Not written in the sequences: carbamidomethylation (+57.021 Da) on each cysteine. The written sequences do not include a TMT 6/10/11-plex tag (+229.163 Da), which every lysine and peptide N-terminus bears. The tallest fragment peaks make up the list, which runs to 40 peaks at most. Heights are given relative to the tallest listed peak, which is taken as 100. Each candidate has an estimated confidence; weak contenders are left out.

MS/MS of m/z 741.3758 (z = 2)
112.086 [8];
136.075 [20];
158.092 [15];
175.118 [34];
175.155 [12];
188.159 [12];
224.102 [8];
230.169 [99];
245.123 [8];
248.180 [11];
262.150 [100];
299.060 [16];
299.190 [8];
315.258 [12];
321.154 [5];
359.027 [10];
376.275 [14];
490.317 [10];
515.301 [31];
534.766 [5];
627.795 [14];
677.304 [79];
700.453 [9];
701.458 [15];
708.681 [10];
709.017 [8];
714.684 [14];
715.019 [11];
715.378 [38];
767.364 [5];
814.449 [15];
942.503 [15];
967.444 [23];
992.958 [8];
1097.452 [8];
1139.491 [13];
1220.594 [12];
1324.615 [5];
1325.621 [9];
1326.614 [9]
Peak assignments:
112.086  immonium R-NH3
136.075  immonium Y
158.092  y1-NH3
175.118  y1
230.169  cleaved tag
245.123  y2-NH3
262.150  y2
315.258  a1
515.301  b3
715.378  b5
767.364  y6
814.449  b6
942.503  b7
967.444  y8
1139.491  y10
1220.594  b9
Shortlist:
* IGDAEVQYDSR | 0.99
Molecular formula: C60[13C]4H101N16[15N]O23; Calculated monoisotopic mass: 1480.7361 Da; Mass error: +0.7 ppm; Bond coverage: 7 of 10; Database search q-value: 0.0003

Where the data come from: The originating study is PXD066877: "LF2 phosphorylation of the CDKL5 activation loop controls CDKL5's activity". Source organism: Chlamydomonas reinhardtii. Recorded for this sample: method: TMT 6-plex, Q Exactive Plus. Protease used: trypsin. How were the ions fragmented? By HCD.